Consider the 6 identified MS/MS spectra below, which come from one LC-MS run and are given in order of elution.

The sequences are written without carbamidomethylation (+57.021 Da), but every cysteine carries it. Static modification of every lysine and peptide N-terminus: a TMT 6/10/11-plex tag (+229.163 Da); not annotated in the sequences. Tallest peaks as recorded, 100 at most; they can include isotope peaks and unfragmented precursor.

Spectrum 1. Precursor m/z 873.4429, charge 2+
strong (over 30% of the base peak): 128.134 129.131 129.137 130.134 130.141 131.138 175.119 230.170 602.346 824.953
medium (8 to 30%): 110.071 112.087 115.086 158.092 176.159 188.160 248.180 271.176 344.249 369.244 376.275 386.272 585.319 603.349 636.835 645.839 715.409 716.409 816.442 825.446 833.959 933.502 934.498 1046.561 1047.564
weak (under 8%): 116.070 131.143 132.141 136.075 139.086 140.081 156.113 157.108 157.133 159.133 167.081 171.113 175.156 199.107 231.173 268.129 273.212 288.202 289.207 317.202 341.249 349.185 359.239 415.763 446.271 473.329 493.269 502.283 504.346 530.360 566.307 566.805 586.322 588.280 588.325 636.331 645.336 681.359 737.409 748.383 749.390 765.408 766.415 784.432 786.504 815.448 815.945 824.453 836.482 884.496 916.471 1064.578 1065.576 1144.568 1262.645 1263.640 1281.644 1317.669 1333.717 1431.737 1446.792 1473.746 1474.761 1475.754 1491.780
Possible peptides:
  RTDYVS[Phospho]PTASALR | 99%
Annotation: imm R-NH3 = 112.087 | reporter ion = 128.134 | reporter ion = 129.131 | reporter ion = 129.137 | reporter ion = 130.134 | reporter ion = 130.141 | reporter ion = 131.138 | reporter ion = 131.143 | reporter ion 13C = 132.141 | imm Y = 136.075 | y(1)-H2O = 157.108 | y(1)-NH3 = 158.092 | y(1) = 175.119 | whole tag = 230.170 | whole tag 13C = 231.173 | y(2)-NH3 = 271.176 | y(2) = 288.202 | y(3) = 359.239 | b(1) = 386.272 | y(4) = 446.271 | b(8)-H3PO4²⁺ = 566.307 | b(8)-H3PO4²⁺ 13C = 566.805 | b(3)-NH3 = 585.319 | b(3)-NH3 13C = 586.322 | b(3) = 602.346 | b(3) 13C = 603.349 | b(10)-H3PO4²⁺ = 645.336 | y(7) = 715.409 | y(7) 13C = 716.409 | a(4) = 737.409 | b(4)-NH3 = 748.383 | b(4)-NH3 13C = 749.390 | b(4) = 765.408 | y(8)-H3PO4 = 784.432 | precursor-H3PO4²⁺ = 824.453 | b(6)-H3PO4 = 933.502 | b(6)-H3PO4 13C = 934.498 | y(10)-H3PO4 = 1046.561 | y(12)-H3PO4 = 1262.645 | y(12)-H3PO4 13C = 1263.640

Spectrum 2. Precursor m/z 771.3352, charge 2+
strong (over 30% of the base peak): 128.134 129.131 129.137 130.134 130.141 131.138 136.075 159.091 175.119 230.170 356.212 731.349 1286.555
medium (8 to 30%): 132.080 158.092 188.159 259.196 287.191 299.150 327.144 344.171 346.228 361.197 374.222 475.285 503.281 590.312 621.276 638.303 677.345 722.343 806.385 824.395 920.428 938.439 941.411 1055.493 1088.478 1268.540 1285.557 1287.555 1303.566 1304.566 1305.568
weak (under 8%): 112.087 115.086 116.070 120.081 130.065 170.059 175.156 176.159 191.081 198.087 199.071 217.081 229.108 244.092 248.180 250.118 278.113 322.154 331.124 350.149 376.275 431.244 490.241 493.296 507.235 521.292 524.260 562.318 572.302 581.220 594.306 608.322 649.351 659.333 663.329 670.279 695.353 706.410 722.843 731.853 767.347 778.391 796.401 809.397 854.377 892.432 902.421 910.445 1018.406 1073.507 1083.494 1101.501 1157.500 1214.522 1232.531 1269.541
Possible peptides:
  GS[Phospho]FSSENYWR | 90%
  GSFS[Phospho]SENYWR | 5%
Too few site-determining ions to place the modification firmly.
Annotation (first sequence): imm R-NH3 = 112.087 | imm F = 120.081 | reporter ion = 128.134 | reporter ion = 129.131 | reporter ion = 129.137 | reporter ion = 130.134 | reporter ion = 130.141 | reporter ion = 131.138 | imm Y = 136.075 | y(1)-NH3 = 158.092 | imm W = 159.091 | y(1) = 175.119 | internal-SE-H2O = 199.071 | internal-SE = 217.081 | whole tag = 230.170 | internal-EN = 244.092 | internal-NY-CO = 250.118 | a(1) = 259.196 | internal-NY = 278.113 | b(1) = 287.191 | internal-YW-CO = 322.154 | internal-SEN = 331.124 | y(2)-NH3 = 344.171 | internal-YW = 350.149 | b(2)-H3PO4 = 356.212 | y(2) = 361.197 | b(3)-H3PO4 = 503.281 | y(3)-NH3 = 507.235 | y(3) = 524.260 | b(4)-H3PO4 = 590.312 | y(4)-NH3 = 621.276 | y(4) = 638.303 | b(4)-H2O = 670.279 | b(5)-H3PO4 = 677.345 | precursor-H3PO4²⁺ = 722.343 | precursor-H3PO4²⁺ 13C = 722.843 | y(5) = 767.347 | b(6)-H3PO4 = 806.385 | y(6) = 854.377 | b(7)-H3PO4 = 920.428 | y(7) = 941.411 | b(7) = 1018.406 | b(8)-H3PO4 = 1083.494 | y(8) = 1088.478 | y(9)-H3PO4 = 1157.500

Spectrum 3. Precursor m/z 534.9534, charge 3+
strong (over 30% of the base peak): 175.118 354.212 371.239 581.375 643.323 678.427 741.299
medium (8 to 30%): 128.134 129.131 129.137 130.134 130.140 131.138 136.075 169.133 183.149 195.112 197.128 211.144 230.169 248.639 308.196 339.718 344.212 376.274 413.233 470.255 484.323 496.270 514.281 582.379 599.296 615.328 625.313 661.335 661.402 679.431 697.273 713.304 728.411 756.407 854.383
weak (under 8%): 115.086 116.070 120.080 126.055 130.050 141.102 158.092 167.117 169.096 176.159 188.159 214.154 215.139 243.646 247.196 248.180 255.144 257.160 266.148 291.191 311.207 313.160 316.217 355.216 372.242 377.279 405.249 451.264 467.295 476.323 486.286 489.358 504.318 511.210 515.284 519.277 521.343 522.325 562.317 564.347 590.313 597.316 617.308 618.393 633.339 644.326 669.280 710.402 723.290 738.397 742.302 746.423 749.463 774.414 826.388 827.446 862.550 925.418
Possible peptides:
  NS[Phospho]TELAPPLPVR | 90%
  NST[Phospho]ELAPPLPVR | 10%
Too few site-determining ions to place the modification firmly.
Annotation (first sequence): reporter ion = 128.134 | reporter ion = 129.131 | reporter ion = 129.137 | reporter ion = 130.134 | reporter ion = 130.140 | reporter ion = 131.138 | internal-AP-CO = 141.102 | y(1)-NH3 = 158.092 | internal-PP-CO = 167.117 | internal-AP = 169.096 | internal-PV-CO = 169.133 | y(1) = 175.118 | internal-PL-CO = 183.149 | internal-PP = 195.112 | internal-PV = 197.128 | internal-PL = 211.144 | whole tag = 230.169 | y(2)-NH3 = 257.160 | internal-APP = 266.148 | y(5)²⁺ = 291.191 | internal-PPL = 308.196 | a(1) = 316.217 | y(6)²⁺ = 339.718 | b(1) = 344.212 | y(3)-NH3 = 354.212 | y(3)-NH3 13C = 355.216 | y(3) = 371.239 | y(3) 13C = 372.242 | internal-PPLP = 405.249 | b(2)-H3PO4 = 413.233 | y(4)-NH3 = 467.295 | y(4) = 484.323 | internal-PPLPV = 504.318 | b(2) = 511.210 | b(3)-H3PO4 = 514.281 | b(3)-H3PO4 13C = 515.284 | y(5)-NH3 = 564.347 | y(5) = 581.375 | y(5) 13C = 582.379 | b(4)-H3PO4 = 643.323 | b(4)-H3PO4 13C = 644.326 | y(6)-NH3 = 661.402 | y(6) = 678.427 | y(6) 13C = 679.431 | a(4) = 713.304 | b(4)-H2O = 723.290 | b(4) = 741.299 | b(4) 13C = 742.302 | y(7) = 749.463 | b(5)-H3PO4 = 756.407 | a(5) = 826.388 | b(6)-H3PO4 = 827.446 | b(5) = 854.383 | y(8) = 862.550 | b(6) = 925.418

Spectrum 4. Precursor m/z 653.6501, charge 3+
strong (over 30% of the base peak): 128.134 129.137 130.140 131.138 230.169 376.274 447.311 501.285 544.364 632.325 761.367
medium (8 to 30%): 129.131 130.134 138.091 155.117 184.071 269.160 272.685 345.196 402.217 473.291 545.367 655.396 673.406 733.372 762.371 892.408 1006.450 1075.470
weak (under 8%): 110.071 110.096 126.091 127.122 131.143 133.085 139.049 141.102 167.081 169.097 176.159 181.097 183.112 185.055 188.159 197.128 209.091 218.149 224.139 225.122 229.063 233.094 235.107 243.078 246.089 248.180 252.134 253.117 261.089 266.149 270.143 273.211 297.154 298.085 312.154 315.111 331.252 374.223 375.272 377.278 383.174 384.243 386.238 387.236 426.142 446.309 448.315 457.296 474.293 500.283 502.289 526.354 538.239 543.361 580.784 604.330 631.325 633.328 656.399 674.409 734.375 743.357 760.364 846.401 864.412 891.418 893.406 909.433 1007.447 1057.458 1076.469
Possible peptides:
  DGVMEMNS[Phospho]IEPAK | 99%
Annotation: reporter ion = 127.122 | reporter ion = 128.134 | reporter ion = 129.131 | reporter ion = 129.137 | reporter ion = 130.134 | reporter ion = 130.140 | reporter ion = 131.138 | reporter ion = 131.143 | internal-PA-CO = 141.102 | internal-PA = 169.097 | whole tag = 230.169 | internal-ME-CO = 233.094 | internal-ME-H2O = 243.078 | internal-MN = 246.089 | internal-ME = 261.089 | y(3)²⁺ = 272.685 | b(1) = 345.196 | a(2) = 374.223 | y(1) = 376.274 | y(1) 13C = 377.278 | b(2) = 402.217 | y(2) = 447.311 | y(2) 13C = 448.315 | a(3) = 473.291 | a(3) 13C = 474.293 | b(3) = 501.285 | b(3) 13C = 502.289 | y(3)-H2O = 526.354 | y(3) = 544.364 | y(3) 13C = 545.367 | a(4) = 604.330 | b(4) = 632.325 | b(4) 13C = 633.328 | y(4)-H2O = 655.396 | y(4)-H2O 13C = 656.399 | y(4) = 673.406 | y(4) 13C = 674.409 | a(5) = 733.372 | a(5) 13C = 734.375 | b(5)-H2O = 743.357 | b(5) = 761.367 | b(5) 13C = 762.371 | a(6) = 864.412 | b(6) = 892.408 | b(6) 13C = 893.406 | b(7) = 1006.450 | b(7) 13C = 1007.447 | b(8)-H3PO4 = 1075.470 | b(8)-H3PO4 13C = 1076.469

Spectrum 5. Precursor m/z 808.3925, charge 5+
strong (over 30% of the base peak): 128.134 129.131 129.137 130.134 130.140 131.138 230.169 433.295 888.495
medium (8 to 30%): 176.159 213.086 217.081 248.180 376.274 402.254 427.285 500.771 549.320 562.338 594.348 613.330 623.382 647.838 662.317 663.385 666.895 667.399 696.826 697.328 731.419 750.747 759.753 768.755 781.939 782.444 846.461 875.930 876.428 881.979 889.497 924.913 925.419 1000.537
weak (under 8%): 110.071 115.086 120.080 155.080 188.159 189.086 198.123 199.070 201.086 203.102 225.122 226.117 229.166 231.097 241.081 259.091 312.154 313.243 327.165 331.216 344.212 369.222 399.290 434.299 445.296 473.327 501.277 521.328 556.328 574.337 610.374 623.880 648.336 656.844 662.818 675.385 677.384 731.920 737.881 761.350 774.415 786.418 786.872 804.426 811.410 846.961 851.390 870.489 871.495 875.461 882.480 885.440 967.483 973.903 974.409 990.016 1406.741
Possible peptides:
  TAFPRS[Phospho]EPQS[Phospho]PTEELSEAETESKPQTEGK | 90%
  TAFPRS[Phospho]EPQSPT[Phospho]EELSEAETESKPQTEGK | 5%
Too few site-determining ions to place the modification firmly.
Annotation (first sequence): imm F = 120.080 | reporter ion = 128.134 | reporter ion = 129.131 | reporter ion = 129.137 | reporter ion = 130.134 | reporter ion = 130.140 | reporter ion = 131.138 | internal-SE-CO = 189.086 | internal-PQ-CO = 198.123 | internal-SE-H2O = 199.070 | internal-EA = 201.086 | internal-TE-CO = 203.102 | internal-TE-H2O = 213.086 | internal-SE = 217.081 | internal-PQ = 226.117 | whole tag = 230.169 | internal-TE = 231.097 | internal-EE-H2O = 241.081 | internal-EE = 259.091 | internal-PQT = 327.165 | b(1) = 331.216 | y(1) = 376.274 | b(2) = 402.254 | internal-SK-H2O = 427.285 | y(2) = 433.295 | y(2) 13C = 434.299 | internal-SK = 445.296 | b(7)-H3PO4²⁺ = 500.771 | b(7)-H3PO4²⁺ 13C = 501.277 | a(3) = 521.328 | b(3) = 549.320 | internal-ESK-H2O = 556.328 | y(3) = 562.338 | internal-ESK = 574.337 | b(9)-H3PO4²⁺ = 613.330 | y(7)²⁺ = 623.382 | y(7)²⁺ 13C = 623.880 | b(9)²⁺ = 662.317 | b(9)²⁺ 13C = 662.818 | y(4) = 663.385 | y(8)²⁺ = 666.895 | y(8)²⁺ 13C = 667.399 | internal-TESK = 675.385 | b(10)-H3PO4²⁺ = 696.826 | b(10)-H3PO4²⁺ 13C = 697.328 | y(9)²⁺ = 731.419 | y(9)²⁺ 13C = 731.920 | y(5)-NH3 = 774.415 | y(10)²⁺ = 781.939 | y(10)²⁺ 13C = 782.444 | y(11)²⁺ = 846.461 | y(11)²⁺ 13C = 846.961 | y(6)-H2O = 870.489 | b(6)-H3PO4 = 871.495 | y(12)²⁺ = 881.979 | y(12)²⁺ 13C = 882.480 | y(6) = 888.495 | y(6) 13C = 889.497 | b(14)-H3PO4²⁺ = 924.913 | b(14)-H3PO4²⁺ 13C = 925.419 | b(14)²⁺ = 973.903 | b(14)²⁺ 13C = 974.409 | y(14)²⁺ = 990.016 | b(7)-H3PO4 = 1000.537

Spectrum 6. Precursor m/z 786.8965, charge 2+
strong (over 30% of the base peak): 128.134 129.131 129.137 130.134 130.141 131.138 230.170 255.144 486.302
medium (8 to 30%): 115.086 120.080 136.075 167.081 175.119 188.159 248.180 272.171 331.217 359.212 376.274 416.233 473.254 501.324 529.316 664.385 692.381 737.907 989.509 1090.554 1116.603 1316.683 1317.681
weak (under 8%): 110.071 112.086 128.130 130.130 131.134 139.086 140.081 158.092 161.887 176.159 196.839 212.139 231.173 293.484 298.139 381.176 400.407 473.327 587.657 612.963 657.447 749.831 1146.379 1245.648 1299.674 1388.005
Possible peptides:
  EGLYLS[Phospho]DTLPR | 99%
Annotation: imm R-NH3 = 112.086 | reporter ion = 128.130 | reporter ion = 128.134 | reporter ion = 129.131 | reporter ion = 129.137 | reporter ion = 130.130 | reporter ion = 130.134 | reporter ion = 130.141 | reporter ion = 131.134 | reporter ion = 131.138 | imm Y = 136.075 | y(1)-NH3 = 158.092 | y(1) = 175.119 | whole tag = 230.170 | whole tag 13C = 231.173 | y(2)-NH3 = 255.144 | y(2) = 272.171 | a(1) = 331.217 | b(1) = 359.212 | b(2) = 416.233 | y(4) = 486.302 | a(3) = 501.324 | b(3) = 529.316 | a(4) = 664.385 | b(4) = 692.381 | precursor-H3PO4²⁺ = 737.907 | b(7)-H3PO4 = 989.509 | b(8)-H3PO4 = 1090.554 | y(10)-H3PO4 = 1116.603

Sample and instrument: The specimen is from Homo sapiens. Cells treated with JPH203 for 1 day; proteins digested, TMT-labelled, phosphopeptides enriched by immobilized metal affinity chromatography (IMAC) or whole proteome analysed; fractionated; LC-MS/MS on Q Exactive with MS2-based TMT quantitation. The sample: strain: KKU-100; material: biliary tract cancer cells; extract: IMAC phosphopeptide enrichment. For digestion, trypsin was used. Instrument | Q Exactive.